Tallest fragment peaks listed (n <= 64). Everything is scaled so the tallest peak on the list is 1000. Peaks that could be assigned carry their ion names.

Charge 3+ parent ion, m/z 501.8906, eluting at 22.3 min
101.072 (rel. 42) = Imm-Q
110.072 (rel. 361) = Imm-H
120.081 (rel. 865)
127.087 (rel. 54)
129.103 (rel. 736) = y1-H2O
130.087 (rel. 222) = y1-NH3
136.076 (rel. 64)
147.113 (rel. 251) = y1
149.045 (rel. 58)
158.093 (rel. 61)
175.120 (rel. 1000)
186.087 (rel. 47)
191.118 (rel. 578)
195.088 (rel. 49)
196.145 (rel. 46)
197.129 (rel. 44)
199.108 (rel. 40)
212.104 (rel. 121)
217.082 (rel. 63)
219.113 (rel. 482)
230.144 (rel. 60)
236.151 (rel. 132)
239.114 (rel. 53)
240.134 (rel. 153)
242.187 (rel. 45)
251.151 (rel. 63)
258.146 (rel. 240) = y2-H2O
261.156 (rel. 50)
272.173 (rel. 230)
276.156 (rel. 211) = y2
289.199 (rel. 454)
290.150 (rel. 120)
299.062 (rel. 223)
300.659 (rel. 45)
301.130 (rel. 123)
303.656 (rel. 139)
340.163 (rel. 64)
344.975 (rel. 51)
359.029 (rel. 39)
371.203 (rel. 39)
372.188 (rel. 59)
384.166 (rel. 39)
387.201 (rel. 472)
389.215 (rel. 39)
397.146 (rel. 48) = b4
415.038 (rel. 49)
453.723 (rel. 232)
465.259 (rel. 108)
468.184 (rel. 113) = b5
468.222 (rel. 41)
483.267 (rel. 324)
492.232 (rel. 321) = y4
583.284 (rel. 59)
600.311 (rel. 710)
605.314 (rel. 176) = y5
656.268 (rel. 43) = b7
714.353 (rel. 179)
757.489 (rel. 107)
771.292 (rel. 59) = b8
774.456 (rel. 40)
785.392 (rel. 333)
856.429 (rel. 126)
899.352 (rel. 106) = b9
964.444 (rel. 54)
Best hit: SN(deam)GHASTDQLSEEK
Certainty: high
Next best: none in contention
Chemical formula: C59H94N18O28
Explained intensity: 25%
Bond coverage: 8 of 13
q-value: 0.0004
Protein's organism: Homo sapiens
Measured neutral mass: 1502.650 Da
Residues the ladder does not order: S1-H4, S6-T7, S11-E12

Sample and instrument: Recorded for this sample: material: SDS-PAGE gel band of immunoprecipitate; treatment: immunoprecipitation with monoclonal antibody; extract: antibody pull-down, in-gel digest. Digestion enzyme: trypsin. Fragmented using HCD.